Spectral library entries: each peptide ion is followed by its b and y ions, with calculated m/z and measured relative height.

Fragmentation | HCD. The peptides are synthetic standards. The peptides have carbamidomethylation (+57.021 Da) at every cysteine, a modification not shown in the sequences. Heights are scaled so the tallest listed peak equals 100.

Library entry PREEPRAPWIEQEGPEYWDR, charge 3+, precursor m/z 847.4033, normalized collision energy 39
175.119(100) = y1;512.246(39) = b4;922.405(31) = y7;383.204(28) = b3;639.289(21) = y4
254.161(20) = b2;838.413(16) = b14++;951.461(16) = b16++;1051.448(15) = y8;1014.982(13) = y16++
1308.549(13) = y10;681.352(12) = b11++;865.384(12) = y6;290.146(10) = y2;809.902(10) = b13++
476.225(9) = y3;418.722(6) = b7++;1179.506(6) = y9;467.249(5) = b8++;745.381(5) = b12++
305.153(4) = b5++

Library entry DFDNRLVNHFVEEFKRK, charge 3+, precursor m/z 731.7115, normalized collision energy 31
556.268(100) = b9++;935.531(89) = y7;836.462(61) = y6;974.469(61) = b8;629.802(53) = b10++
1082.599(32) = y8;707.420(25) = y5;541.803(21) = y8++;679.336(21) = b11++;860.426(19) = b7
1111.528(19) = b9;147.113(16) = y1;610.333(16) = y9++;578.377(14) = y4;743.857(13) = b12++
667.354(10) = y10++;303.214(9) = y2;263.103(7) = b2;761.358(7) = b6;431.309(5) = y3
648.274(5) = b5;716.888(5) = y11++;1219.658(5) = y9;468.269(4) = y7++;487.738(4) = b8++
908.502(4) = y14++;966.016(4) = y15++;773.430(3) = y12++;1333.701(3) = y10;881.913(2) = b14++
324.640(1) = b5++

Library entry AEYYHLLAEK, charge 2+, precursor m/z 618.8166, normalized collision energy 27
518.777(100) = y8++;710.420(55) = y6;201.087(52) = b2;873.483(42) = y7;1036.546(42) = y8
364.150(33) = b3;573.361(27) = y5;583.298(27) = y9++;147.113(24) = y1;347.193(24) = y3
460.277(21) = y4;890.441(21) = b7;777.357(18) = b6;437.245(15) = y7++;664.273(15) = b5
276.155(12) = y2;355.713(12) = y6++;961.478(12) = b8;1090.520(12) = b9

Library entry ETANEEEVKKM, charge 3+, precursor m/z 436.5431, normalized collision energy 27
539.266(100) = y9++;503.747(98) = y8++;446.726(34) = y7++;278.153(20) = y2;763.402(18) = y6
150.058(15) = y1;589.790(15) = y10++;634.359(14) = y5;382.205(11) = y6++;406.248(11) = y3
892.444(11) = y7;505.317(7) = y4;253.162(6) = y4++;579.786(6) = b10++;231.098(5) = b2
317.683(3) = y5++;1006.487(3) = y8

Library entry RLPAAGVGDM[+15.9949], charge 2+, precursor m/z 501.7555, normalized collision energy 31
166.053(100) = y1;665.409(69) = b7;338.102(48) = y3;837.458(48) = b9;566.341(37) = b6
281.080(35) = y2;509.319(28) = b5;722.431(28) = b8;270.192(20) = b2;438.282(17) = b4
437.170(9) = y4;494.192(9) = y5;733.319(8) = y8;565.229(5) = y6;333.208(4) = b7++
283.674(3) = b6++;361.719(2) = b8++;419.233(1) = b9++;636.266(1) = y7

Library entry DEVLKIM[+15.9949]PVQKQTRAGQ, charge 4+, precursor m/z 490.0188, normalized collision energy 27
571.666(100) = y15+++;538.643(84) = y14+++;245.077(59) = b2;500.949(37) = y13+++;556.812(32) = y10++
686.872(30) = y12++;750.919(24) = y13++;147.076(13) = y1;630.330(10) = y11++;660.342(10) = y6
532.284(9) = y5;344.145(5) = b3;614.680(5) = y16+++;458.752(4) = y8++;604.333(4) = b16+++
788.437(4) = y7;394.722(3) = y7++;807.461(3) = y14++;916.496(3) = y8;330.675(2) = y6++
458.250(2) = y12+++;508.286(2) = y9++;585.324(2) = b5;698.408(2) = b6;1112.617(2) = y10
275.135(1) = y3;371.544(1) = y10+++;431.236(1) = y4;561.647(1) = b14+++;713.392(1) = b12++

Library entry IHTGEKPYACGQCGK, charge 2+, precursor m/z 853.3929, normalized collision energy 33
251.150(100) = b2;1040.429(71) = y9;796.851(34) = y14++;1455.635(34) = y13;364.165(30) = y3
352.198(26) = b3;728.321(23) = y13++;780.313(17) = y7;1354.588(17) = y12;666.357(16) = b6
709.276(16) = y6;549.245(14) = y5;538.262(13) = b5;1168.524(12) = y10;204.134(9) = y2
943.376(5) = y8;997.510(5) = b9;1342.621(5) = b12;409.219(4) = b4;492.223(4) = y4
1157.541(4) = b10;147.113(3) = y1;584.766(3) = y10++;671.814(3) = b12++;751.829(3) = b13++
1214.562(3) = b11;1297.566(3) = y11;1502.651(3) = b13;677.798(2) = y12++